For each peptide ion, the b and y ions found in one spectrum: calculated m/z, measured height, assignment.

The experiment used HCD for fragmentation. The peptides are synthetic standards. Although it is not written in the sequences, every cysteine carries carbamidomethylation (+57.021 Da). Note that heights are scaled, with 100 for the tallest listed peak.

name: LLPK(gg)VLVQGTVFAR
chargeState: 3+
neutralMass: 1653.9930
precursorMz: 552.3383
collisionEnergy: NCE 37
# Ion m/z	intensity	ion
175.119	22.0	y1
227.175	28.0	b2
246.156	11.0	y2
393.224	44.0	y3
492.293	23.0	y4
582.361	5.0	b10^2+
593.341	18.0	y5
650.362	100.0	y6
665.434	7.0	b5
666.393	5.0	y11^2+
714.920	51.0	y12^2+
778.421	83.0	y7
877.489	43.0	y8
990.573	59.0	y9
1089.641	62.0	y10
1331.779	7.0	y11

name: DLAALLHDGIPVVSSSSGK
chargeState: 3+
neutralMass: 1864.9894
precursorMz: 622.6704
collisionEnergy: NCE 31
# Ion m/z	intensity	ion
147.113	4.0	y1
204.134	5.0	y2
229.118	27.0	b2
291.166	7.0	y3
300.155	12.0	b3
326.169	2.0	y7^2+
371.193	8.0	b4
378.198	8.0	y4
424.230	100.0	y9^2+
425.227	3.0	b8^2+
453.738	2.0	b9^2+
465.230	13.0	y5
484.277	8.0	b5
552.262	46.0	y6
558.806	2.0	b11^2+
597.361	4.0	b6
635.325	11.0	y13^2+
651.331	95.0	y7
691.867	4.0	y14^2+
734.420	7.0	b7
748.409	4.0	y15^2+
750.399	26.0	y8
783.928	10.0	y16^2+
819.446	27.0	y17^2+
847.452	78.0	y9
849.446	9.0	b8
906.468	64.0	b9
1017.557	5.0	y11
1019.552	64.0	b10
1132.584	5.0	y12
1215.673	4.0	b12
1269.643	3.0	y13

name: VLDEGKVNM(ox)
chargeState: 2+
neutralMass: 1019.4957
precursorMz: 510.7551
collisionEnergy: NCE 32
# Ion m/z	intensity	ion
166.053	12.0	y1
213.160	34.0	b2
280.096	10.0	y2
328.187	9.0	b3
379.165	6.0	y3
461.221	2.0	y8^2+
507.260	5.0	y4
564.281	30.0	y5
642.346	7.0	b6
693.324	27.0	y6
741.414	2.0	b7
808.351	100.0	y7
855.457	1.0	b8
921.435	20.0	y8

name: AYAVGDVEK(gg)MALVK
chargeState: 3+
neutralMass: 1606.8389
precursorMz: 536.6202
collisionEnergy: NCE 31
# Ion m/z	intensity	ion
147.113	49.0	y1
235.108	100.0	b2
246.181	31.0	y2
306.145	36.0	b3
359.265	18.0	y3
402.244	4.0	y6^2+
405.213	4.0	b4
430.302	21.0	y4
466.765	7.0	y7^2+
516.299	29.0	y8^2+
561.343	35.0	y5
573.813	13.0	y9^2+
602.324	81.0	y10^2+
651.858	57.0	y11^2+
687.376	90.0	y12^2+
768.908	11.0	y13^2+
803.481	36.0	y6
932.523	53.0	y7
1031.592	22.0	y8
1146.619	9.0	y9
1203.640	48.0	y10
1302.709	3.0	y11

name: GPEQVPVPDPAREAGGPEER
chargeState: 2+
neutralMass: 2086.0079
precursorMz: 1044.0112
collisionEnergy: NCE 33
# Ion m/z	intensity	ion
155.081	1.0	b2
175.119	15.0	y1
284.124	10.0	b3
304.162	21.0	y2
412.183	13.0	b4
511.251	36.0	b5
530.257	2.0	y4
584.789	100.0	y11^2+
587.278	2.0	y5
608.304	1.0	b6
644.300	2.0	y6
690.829	2.0	y13^2+
707.372	12.0	b7
715.337	12.0	y7
788.889	18.0	y15^2+
838.424	7.0	y16^2+
844.380	4.0	y8
902.453	16.0	y17^2+
919.452	38.0	b9
966.974	8.0	y18^2+
1168.571	91.0	y11
1372.686	2.0	b13
1576.771	4.0	y15
1912.904	2.0	b19

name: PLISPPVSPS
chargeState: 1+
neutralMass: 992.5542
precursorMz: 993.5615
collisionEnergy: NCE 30
# Ion m/z	intensity	ion
203.103	7.0	y2
211.144	6.0	b2
290.135	5.0	y3
324.228	3.0	b3
411.260	5.0	b4
486.256	8.0	y5
508.313	12.0	b5
583.309	100.0	y6
670.341	8.0	y7
704.434	9.0	b7
791.466	21.0	b8

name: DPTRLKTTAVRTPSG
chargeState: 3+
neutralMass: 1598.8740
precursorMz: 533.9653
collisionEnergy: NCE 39
# Ion m/z	intensity	ion
163.071	8.0	y2
213.087	10.0	b2
260.124	22.0	y3
356.211	4.0	b6^2+
361.172	9.0	y4
406.735	9.0	b7^2+
457.259	2.0	b8^2+
470.236	16.0	b4
517.273	27.0	y5
583.320	12.0	b5
616.341	73.0	y6
620.362	4.0	b11^2+
643.881	7.0	y12^2+
670.886	3.0	b12^2+
687.378	100.0	y7
694.404	38.0	y13^2+
711.415	23.0	b6
742.931	10.0	y14^2+
788.426	72.0	y8
889.474	35.0	y9

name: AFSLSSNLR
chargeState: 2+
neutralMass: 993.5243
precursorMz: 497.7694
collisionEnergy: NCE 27
# Ion m/z	intensity	ion
175.119	2.0	y1
219.113	30.0	b2
288.203	1.0	y2
306.145	16.0	b3
345.201	1.0	y6^2+
388.717	2.0	y7^2+
402.246	2.0	y3
462.251	4.0	y8^2+
489.278	17.0	y4
576.310	60.0	y5
689.394	23.0	y6
776.426	100.0	y7
923.495	1.0	y8

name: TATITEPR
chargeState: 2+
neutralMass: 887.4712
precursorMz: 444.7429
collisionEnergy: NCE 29
# Ion m/z	intensity	ion
173.092	45.0	b2
175.119	3.0	y1
272.172	51.0	y2
274.140	15.0	b3
308.177	2.0	y5^2+
358.701	2.0	y6^2+
401.214	8.0	y3
502.262	100.0	y4
615.346	39.0	y5
716.394	89.0	y6
787.431	6.0	y7

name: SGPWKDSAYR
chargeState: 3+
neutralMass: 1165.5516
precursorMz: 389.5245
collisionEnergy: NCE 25
# Ion m/z	intensity	ion
145.061	46.7	b2
175.119	13.3	y1
242.114	4.4	b3
338.182	40.0	y2
370.190	17.8	y6^2+
409.219	24.4	y3
463.230	75.6	y7^2+
496.251	31.1	y4
511.756	100.0	y8^2+
540.267	53.3	y9^2+
611.278	51.1	y5
739.373	46.7	y6
925.453	15.6	y7

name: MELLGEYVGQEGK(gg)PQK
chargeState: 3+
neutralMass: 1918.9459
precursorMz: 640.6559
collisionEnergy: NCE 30
# Ion m/z	intensity	ion
147.113	14.0	y1
261.090	91.0	b2
275.171	5.0	y2
372.224	78.0	y3
374.174	43.0	b3
487.258	4.0	b4
493.257	11.0	y8^2+
542.791	10.0	y9^2+
544.280	4.0	b5
624.323	13.0	y10^2+
671.383	35.0	y5
673.323	12.0	b6
688.844	5.0	y11^2+
717.355	18.0	y12^2+
773.897	16.0	y13^2+
800.426	33.0	y6
830.439	13.0	y14^2+
836.386	12.0	b7
928.485	12.0	y7
935.454	4.0	b8
985.506	100.0	y8
1084.575	27.0	y9
1247.638	11.0	y10
1433.702	5.0	y12

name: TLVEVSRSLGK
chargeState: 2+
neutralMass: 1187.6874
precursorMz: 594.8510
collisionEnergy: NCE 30
# Ion m/z	intensity	ion
147.113	25.0	y1
204.134	21.0	y2
215.139	97.0	b2
314.207	16.0	b3
317.218	4.0	y3
373.730	2.0	y7^2+
404.250	4.0	y4
438.251	9.0	y8^2+
443.250	13.0	b4
487.785	100.0	y9^2+
544.327	21.0	y10^2+
560.352	4.0	y5
647.383	35.0	y6
746.452	39.0	y7
785.452	4.0	b7
872.484	5.0	b8
875.495	81.0	y8
974.563	78.0	y9
985.568	12.0	b9
1042.589	11.0	b10

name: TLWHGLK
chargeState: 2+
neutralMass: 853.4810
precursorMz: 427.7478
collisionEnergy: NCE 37
# Ion m/z	intensity	ion
147.113	51.0	y1
215.139	16.0	b2
227.642	4.0	y4^2+
260.197	12.0	y2
317.218	94.0	y3
320.682	4.0	y5^2+
377.224	4.0	y6^2+
454.277	100.0	y4
595.299	5.0	b5
640.357	66.0	y5
753.441	8.0	y6

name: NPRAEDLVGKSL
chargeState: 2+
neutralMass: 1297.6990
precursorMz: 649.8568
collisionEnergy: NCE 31
# Ion m/z	intensity	ion
132.102	3.0	y1
219.134	11.0	y2
342.159	1.0	b6^2+
347.229	10.0	y3
368.204	2.0	b3
398.701	3.0	b7^2+
404.250	27.0	y4
448.235	1.0	b8^2+
476.746	1.0	b9^2+
503.319	4.0	y5
540.793	9.0	b10^2+
544.309	1.0	y10^2+
568.284	6.0	b5
584.309	58.0	b11^2+
616.403	7.0	y6
683.311	29.0	b6
731.430	2.0	y7
796.395	35.0	b7
895.463	100.0	b8
931.509	1.0	y9
952.485	52.0	b9
1080.580	12.0	b10